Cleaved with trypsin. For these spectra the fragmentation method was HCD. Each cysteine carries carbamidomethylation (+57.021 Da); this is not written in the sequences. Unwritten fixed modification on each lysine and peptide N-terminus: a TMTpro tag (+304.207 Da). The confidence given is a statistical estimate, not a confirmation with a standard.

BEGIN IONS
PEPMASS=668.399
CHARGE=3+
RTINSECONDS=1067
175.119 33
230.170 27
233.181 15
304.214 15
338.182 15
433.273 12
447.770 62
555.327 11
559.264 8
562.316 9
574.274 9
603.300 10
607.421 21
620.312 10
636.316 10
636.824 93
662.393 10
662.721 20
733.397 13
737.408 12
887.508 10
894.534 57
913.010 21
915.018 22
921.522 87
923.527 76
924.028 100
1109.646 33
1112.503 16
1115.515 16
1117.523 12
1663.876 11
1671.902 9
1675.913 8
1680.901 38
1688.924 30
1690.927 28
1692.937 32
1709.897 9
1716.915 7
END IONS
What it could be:
1) QEKDGTEKR	99%
Calculated mass: 2002.1629 Da | Intensity explained: 27% | Source protein: High mobility group protein HMG-I/HMG-Y (HMGA1, P17096) | Residues: 16-24 | Organism: Homo sapiens
Explained peaks: 447.770 is y5++ | 894.534 is y5 | 175.119 is y1 | 1109.646 is b4 | 607.421 is y2 | 662.721 is precursor-NH3+++ | 304.214 is y2++ | 433.273 is b1 | 555.327 is b4++ | 662.393 is precursor-H2O+++ | 562.316 is b2